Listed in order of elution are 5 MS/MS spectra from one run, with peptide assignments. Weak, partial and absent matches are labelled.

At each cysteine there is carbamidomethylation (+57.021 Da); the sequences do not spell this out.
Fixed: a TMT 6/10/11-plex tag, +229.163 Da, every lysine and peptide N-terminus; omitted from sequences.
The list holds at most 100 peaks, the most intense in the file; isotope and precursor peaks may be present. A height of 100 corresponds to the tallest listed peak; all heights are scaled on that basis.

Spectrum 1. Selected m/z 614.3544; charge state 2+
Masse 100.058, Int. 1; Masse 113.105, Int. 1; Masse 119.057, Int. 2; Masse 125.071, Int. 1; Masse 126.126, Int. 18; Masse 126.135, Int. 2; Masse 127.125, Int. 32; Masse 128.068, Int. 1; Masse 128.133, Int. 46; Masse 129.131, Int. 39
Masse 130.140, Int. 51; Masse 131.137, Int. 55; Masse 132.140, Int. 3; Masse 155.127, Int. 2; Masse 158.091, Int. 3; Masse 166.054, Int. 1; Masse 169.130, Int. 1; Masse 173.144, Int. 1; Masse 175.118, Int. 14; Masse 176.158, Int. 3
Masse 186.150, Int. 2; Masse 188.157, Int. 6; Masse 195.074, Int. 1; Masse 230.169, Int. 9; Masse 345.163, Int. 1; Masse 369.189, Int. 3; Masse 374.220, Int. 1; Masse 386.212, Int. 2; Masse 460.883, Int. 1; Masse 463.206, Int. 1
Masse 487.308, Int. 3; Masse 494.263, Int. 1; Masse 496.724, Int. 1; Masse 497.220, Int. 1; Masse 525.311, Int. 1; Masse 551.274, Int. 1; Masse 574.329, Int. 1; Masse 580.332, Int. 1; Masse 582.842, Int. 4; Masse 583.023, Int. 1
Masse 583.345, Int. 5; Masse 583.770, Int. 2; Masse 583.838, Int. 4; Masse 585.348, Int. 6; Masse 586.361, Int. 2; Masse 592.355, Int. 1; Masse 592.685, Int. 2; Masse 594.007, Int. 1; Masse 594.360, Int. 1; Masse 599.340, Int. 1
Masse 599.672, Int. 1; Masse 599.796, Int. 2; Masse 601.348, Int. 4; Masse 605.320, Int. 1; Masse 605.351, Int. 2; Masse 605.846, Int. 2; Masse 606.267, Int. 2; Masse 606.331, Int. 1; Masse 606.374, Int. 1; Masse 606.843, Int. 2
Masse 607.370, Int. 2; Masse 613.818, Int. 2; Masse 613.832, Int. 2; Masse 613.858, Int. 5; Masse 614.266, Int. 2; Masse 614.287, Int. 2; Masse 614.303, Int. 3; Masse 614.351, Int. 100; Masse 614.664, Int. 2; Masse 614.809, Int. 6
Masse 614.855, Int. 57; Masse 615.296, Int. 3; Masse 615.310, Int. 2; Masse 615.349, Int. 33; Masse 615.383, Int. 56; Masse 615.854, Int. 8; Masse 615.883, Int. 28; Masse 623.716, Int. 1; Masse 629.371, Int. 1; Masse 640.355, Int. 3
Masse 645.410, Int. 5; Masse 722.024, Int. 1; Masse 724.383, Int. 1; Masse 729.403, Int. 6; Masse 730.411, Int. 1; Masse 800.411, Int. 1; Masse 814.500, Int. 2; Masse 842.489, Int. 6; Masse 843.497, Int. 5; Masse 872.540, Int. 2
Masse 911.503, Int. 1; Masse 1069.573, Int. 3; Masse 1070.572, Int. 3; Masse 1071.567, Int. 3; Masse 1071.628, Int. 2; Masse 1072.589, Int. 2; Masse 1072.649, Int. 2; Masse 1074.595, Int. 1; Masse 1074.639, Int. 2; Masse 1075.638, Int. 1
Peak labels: {"126.126": "reporter", "126.135": "reporter", "127.125": "reporter", "128.133": "reporter", "129.131": "reporter", "130.140": "reporter", "131.137": "reporter", "132.140": "reporter isotope", "158.091": "y1-NH3+", "175.118": "y1+", "230.169": "cleaved tag", "369.189": "y3-NH3+", "374.220": "b2+", "386.212": "y3+", "487.308": "b3+", "583.345": "b4-H2O+", "601.348": "b4+", "605.351": "precursor-H2O++", "605.846": "precursor-NH3++", "614.351": "precursor++", "614.855": "precursor++ isotope", "729.403": "b5+", "730.411": "b5+ isotope", "842.489": "b6+", "843.497": "b6+ isotope", "911.503": "y8+"}
ID: SGLNQIPNR, probability 0.75; or something unlisted, probability 0.25

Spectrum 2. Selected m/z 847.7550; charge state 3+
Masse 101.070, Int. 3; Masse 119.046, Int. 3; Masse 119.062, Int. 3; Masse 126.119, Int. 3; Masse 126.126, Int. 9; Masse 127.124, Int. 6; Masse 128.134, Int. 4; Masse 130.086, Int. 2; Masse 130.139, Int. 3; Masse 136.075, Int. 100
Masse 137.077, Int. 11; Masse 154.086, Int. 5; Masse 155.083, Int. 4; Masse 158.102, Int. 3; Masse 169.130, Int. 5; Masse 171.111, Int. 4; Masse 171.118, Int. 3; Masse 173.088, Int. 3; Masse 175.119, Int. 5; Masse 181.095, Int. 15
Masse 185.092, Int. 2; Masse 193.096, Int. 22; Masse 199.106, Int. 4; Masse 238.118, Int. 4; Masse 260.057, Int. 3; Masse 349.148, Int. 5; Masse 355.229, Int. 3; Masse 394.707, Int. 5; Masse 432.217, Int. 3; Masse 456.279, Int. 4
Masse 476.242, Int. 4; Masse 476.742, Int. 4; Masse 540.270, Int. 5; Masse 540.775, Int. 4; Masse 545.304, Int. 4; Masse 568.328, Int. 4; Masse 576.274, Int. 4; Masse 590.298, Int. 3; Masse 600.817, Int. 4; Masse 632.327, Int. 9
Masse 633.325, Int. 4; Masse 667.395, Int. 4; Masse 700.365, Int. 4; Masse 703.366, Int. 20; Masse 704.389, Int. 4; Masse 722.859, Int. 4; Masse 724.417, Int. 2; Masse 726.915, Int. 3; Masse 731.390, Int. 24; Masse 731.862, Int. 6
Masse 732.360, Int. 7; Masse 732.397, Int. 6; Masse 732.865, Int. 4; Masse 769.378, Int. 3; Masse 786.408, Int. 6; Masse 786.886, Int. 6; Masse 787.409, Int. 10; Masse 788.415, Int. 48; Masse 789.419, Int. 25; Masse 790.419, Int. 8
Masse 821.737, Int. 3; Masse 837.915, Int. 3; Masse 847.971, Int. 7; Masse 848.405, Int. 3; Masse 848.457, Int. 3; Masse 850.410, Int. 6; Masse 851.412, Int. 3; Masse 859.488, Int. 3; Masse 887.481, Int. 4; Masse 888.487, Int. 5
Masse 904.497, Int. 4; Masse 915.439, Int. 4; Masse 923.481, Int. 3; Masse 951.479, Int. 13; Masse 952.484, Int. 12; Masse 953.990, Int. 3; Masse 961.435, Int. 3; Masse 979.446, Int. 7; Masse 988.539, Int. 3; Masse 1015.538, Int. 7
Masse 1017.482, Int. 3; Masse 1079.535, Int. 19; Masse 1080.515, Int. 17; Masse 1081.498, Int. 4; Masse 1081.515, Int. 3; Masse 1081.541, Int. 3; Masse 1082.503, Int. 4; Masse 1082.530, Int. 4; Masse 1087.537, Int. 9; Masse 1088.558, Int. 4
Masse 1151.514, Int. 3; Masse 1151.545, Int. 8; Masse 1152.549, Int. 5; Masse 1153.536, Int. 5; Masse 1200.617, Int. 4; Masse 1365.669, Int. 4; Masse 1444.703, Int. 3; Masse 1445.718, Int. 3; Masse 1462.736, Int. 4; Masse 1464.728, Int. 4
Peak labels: {"101.070": "imm Q", "126.119": "reporter", "126.126": "reporter", "127.124": "reporter", "128.134": "reporter", "130.139": "reporter", "136.075": "imm Y", "137.077": "imm Y isotope", "175.119": "y1+", "181.095": "internal PT-H2O", "185.092": "internal PS", "199.106": "internal PT", "349.148": "internal GYQ", "432.217": "y3+", "545.304": "y4+", "568.328": "b4-CH4SO+", "576.274": "y10++", "632.327": "b4+", "633.325": "b4+ isotope", "667.395": "b5-CH4SO+", "703.366": "y6+", "722.859": "y13-H2O++", "724.417": "b6-CH4SO+", "731.390": "b5+", "731.862": "y13++", "732.360": "y13++ isotope", "732.397": "b5+ isotope", "732.865": "y13++ 2nd isotope", "786.408": "y7-CH4SO+", "786.886": "y14-H2O++", "788.415": "b6+", "789.419": "b6+ isotope", "790.419": "b6+ 2nd isotope", "850.410": "y7+", "851.412": "y7+ isotope", "887.481": "b7-CH4SO+", "923.481": "a7+", "951.479": "b7+", "952.484": "b7+ isotope", "961.435": "y8-H2O+", "979.446": "y8+", "1015.538": "b8-CH4SO+", "1079.535": "b8+", "1080.515": "y9+", "1081.515": "y9+ isotope", "1087.537": "y10-CH4SO+", "1151.545": "y10+", "1152.549": "y10+ isotope", "1200.617": "y11-CH4SO+", "1365.669": "y12+", "1444.703": "y13-H2O+", "1445.718": "y13-NH3+", "1462.736": "y13+"}
ID: M(ox)PSAVGYQPTLATEM(ox)GTLQER, probability 0.99
Chemical formula: C105[13C]4H178N27[15N]O37S2
Error: -0.9 ppm
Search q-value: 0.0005

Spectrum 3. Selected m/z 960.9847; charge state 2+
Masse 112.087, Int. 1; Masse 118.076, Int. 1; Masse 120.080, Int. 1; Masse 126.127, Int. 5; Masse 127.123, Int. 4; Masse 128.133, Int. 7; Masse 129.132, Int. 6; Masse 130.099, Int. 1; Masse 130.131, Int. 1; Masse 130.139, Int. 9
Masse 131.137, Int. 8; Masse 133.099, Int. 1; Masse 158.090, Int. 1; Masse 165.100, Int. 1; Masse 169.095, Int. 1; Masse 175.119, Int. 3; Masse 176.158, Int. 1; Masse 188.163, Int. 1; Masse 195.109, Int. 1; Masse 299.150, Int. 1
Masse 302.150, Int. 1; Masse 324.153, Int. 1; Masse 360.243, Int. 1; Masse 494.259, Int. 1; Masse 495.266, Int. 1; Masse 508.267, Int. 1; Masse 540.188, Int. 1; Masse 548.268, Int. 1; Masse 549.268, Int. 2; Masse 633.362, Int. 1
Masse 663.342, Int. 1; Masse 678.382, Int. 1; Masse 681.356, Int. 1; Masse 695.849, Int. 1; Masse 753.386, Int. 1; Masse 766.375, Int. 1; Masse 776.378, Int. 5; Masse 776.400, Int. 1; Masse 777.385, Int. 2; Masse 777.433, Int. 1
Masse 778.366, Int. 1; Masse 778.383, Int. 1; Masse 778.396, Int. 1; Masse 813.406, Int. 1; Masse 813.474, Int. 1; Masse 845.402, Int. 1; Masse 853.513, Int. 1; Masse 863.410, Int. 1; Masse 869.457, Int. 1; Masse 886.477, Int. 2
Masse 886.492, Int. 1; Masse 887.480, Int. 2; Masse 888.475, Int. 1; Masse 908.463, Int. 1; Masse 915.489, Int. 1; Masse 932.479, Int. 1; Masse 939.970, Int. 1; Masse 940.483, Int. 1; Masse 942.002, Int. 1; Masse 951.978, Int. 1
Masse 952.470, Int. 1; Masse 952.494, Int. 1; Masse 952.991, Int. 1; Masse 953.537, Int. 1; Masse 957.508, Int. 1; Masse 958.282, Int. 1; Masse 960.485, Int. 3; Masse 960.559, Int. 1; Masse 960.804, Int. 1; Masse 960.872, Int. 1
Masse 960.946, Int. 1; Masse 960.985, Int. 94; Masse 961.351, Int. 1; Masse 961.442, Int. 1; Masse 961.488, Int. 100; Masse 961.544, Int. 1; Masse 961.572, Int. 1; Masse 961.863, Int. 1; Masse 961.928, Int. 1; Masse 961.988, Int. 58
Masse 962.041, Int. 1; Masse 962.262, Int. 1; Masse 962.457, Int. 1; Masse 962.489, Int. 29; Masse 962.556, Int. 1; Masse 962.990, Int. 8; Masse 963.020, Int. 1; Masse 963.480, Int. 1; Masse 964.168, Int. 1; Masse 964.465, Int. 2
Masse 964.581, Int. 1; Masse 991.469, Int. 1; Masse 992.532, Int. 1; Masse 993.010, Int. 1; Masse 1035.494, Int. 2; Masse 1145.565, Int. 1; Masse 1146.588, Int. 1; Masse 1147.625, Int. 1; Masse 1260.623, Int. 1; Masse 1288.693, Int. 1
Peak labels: {"112.087": "imm R-NH3", "120.080": "imm F", "126.127": "reporter", "127.123": "reporter", "128.133": "reporter", "129.132": "reporter", "130.131": "reporter", "130.139": "reporter", "131.137": "reporter", "158.090": "y1-NH3+", "175.119": "y1+", "324.153": "internal PPE", "360.243": "a2+", "494.259": "internal PPEAV", "548.268": "b3+", "776.378": "b5+", "777.385": "b5+ isotope", "778.383": "b5+ 2nd isotope", "845.402": "b6-H2O+", "863.410": "b6+", "869.457": "y8-NH3+", "886.477": "y8+", "940.483": "y9-NH3+", "951.978": "precursor-H2O++", "957.508": "y9+", "960.985": "precursor++", "961.488": "precursor++ isotope", "964.465": "b7+", "1035.494": "b8+", "1260.623": "y12+"}
ID: ASCIDSTAPPEAVFAR, probability 0.99
Chemical formula: C80[13C]4H134N21[15N]O27S
Error: -3.4 ppm
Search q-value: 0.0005

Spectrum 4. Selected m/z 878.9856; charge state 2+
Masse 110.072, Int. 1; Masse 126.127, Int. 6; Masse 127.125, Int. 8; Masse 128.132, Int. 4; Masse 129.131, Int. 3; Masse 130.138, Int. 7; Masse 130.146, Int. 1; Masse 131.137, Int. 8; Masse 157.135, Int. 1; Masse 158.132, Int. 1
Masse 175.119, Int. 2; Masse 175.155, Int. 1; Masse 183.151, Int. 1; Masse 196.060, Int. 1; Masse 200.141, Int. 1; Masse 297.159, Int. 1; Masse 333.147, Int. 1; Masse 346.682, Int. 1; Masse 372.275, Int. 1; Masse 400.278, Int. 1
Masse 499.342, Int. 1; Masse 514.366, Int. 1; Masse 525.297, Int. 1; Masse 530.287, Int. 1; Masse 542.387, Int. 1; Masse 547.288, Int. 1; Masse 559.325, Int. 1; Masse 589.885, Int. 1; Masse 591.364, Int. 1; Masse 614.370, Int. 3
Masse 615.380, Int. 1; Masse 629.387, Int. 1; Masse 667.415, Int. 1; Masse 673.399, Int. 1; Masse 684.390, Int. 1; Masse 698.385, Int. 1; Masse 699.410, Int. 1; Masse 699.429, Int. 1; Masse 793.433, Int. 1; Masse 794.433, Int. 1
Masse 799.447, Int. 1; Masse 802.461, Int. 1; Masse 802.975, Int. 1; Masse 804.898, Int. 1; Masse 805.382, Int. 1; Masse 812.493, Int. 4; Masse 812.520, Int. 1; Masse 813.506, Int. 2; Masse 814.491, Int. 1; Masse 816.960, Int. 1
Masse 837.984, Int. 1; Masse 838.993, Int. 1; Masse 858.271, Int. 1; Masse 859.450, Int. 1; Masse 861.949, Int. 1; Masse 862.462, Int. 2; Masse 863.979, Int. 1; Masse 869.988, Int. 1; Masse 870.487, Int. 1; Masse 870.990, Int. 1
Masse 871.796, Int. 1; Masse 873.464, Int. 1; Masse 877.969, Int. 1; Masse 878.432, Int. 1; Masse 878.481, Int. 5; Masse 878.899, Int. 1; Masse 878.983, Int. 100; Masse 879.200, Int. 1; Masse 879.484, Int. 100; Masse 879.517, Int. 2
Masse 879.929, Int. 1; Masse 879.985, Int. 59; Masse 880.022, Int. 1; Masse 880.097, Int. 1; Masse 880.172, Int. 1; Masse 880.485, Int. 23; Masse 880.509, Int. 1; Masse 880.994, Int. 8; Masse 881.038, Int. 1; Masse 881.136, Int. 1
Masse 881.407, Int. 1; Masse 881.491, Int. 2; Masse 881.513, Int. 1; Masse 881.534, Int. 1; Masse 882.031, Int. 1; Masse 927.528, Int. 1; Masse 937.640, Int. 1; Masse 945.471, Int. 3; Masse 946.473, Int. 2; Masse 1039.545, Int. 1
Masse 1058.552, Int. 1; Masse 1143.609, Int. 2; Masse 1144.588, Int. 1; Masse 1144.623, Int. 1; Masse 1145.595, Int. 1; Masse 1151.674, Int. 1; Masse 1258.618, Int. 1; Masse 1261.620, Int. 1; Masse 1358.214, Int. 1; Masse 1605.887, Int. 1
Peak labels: {"126.127": "reporter", "127.125": "reporter", "128.132": "reporter", "129.131": "reporter", "130.138": "reporter", "130.146": "reporter", "131.137": "reporter", "175.119": "y1+", "372.275": "a2+", "400.278": "b2+", "499.342": "b3+", "614.370": "b4+", "699.410": "y6+", "812.493": "y7+", "869.988": "precursor-H2O++", "870.487": "precursor-H2O++ isotope", "870.990": "precursor-H2O++ 2nd isotope", "878.983": "precursor++", "879.484": "precursor++ isotope", "879.985": "precursor++ 2nd isotope", "927.528": "y8+", "945.471": "b7+", "946.473": "b7+ isotope", "1039.545": "y9-NH3+", "1058.552": "b8+", "1143.609": "y10+", "1258.618": "y11+"}
ID: GIVDSEDLPLNISR, probability 0.99
Chemical formula: C73[13C]4H130N19[15N]O26
Error: -0.2 ppm
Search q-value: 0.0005

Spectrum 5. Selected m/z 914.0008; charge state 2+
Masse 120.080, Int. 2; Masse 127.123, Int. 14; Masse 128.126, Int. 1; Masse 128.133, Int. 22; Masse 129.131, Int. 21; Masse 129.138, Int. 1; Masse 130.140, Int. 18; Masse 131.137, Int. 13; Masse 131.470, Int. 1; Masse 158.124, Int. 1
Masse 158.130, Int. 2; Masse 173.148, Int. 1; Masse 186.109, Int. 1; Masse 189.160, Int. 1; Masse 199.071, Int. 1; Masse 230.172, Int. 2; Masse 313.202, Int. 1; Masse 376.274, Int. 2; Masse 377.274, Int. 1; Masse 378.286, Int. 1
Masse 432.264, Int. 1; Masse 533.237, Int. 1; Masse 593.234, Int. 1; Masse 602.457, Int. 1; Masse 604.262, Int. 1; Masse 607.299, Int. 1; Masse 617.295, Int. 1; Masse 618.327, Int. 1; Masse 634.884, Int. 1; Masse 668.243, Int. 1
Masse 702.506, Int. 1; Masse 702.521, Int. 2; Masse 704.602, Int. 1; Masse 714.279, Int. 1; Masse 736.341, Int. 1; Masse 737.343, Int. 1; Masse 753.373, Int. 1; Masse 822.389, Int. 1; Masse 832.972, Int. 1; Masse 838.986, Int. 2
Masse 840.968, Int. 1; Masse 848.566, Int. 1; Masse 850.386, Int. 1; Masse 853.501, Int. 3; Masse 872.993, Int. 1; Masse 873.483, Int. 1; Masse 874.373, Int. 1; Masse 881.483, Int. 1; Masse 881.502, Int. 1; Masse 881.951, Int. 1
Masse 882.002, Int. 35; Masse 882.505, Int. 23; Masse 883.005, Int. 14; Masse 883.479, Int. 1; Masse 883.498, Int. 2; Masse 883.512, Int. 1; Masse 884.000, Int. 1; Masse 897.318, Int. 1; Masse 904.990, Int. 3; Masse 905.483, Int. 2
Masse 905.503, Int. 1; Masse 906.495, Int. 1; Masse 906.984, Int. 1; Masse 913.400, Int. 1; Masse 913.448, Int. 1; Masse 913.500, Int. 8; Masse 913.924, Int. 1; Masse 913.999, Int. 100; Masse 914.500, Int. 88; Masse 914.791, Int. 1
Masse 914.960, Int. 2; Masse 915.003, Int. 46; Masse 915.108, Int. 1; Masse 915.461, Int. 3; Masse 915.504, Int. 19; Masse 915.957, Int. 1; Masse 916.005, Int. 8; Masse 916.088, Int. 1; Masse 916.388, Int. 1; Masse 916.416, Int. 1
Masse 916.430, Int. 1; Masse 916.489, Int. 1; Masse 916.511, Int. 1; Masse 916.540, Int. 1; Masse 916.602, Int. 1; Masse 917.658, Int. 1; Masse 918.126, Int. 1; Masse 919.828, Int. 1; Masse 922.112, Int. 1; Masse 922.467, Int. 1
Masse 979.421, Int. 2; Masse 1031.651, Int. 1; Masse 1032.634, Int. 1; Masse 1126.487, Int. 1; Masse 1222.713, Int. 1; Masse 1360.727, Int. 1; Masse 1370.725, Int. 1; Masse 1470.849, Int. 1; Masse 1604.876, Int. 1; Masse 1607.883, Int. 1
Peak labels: {"120.080": "imm F", "127.123": "reporter", "128.126": "reporter", "128.133": "reporter", "129.131": "reporter", "129.138": "reporter", "130.140": "reporter", "131.137": "reporter", "230.172": "cleaved tag", "376.274": "y1+", "377.274": "y1+ isotope", "432.264": "a2+", "607.299": "b3+", "736.341": "b4+", "822.389": "a5+", "848.566": "y5+", "850.386": "b5+", "882.002": "precursor-CH4SO++", "882.505": "precursor-CH4SO++ isotope", "883.005": "precursor-CH4SO++ 2nd isotope", "883.512": "precursor-CH4SO++ 3rd isotope", "904.990": "precursor-H2O++", "913.999": "precursor++", "914.500": "precursor++ isotope", "915.003": "precursor++ 2nd isotope", "915.504": "precursor++ 3rd isotope", "979.421": "b6+", "1126.487": "b7+"}
ID: TEM(ox)ENEFVLIK, probability 0.90
Chemical formula: C76[13C]8H137N15[15N]2O25S
Error: -1.7 ppm
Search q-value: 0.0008

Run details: Sample details: organism: Haematococcus pluvialis; material: extracellular vesicles from culture medium; treatment: high light (350 µmol/m2/s) and sodium acetate (45 mM) stress; extract: exosome protein extraction kit, tryptic peptides; method: TMT labelling, HPLC fractionation, LC-MS/MS. Peptides were generated by digestion with trypsin.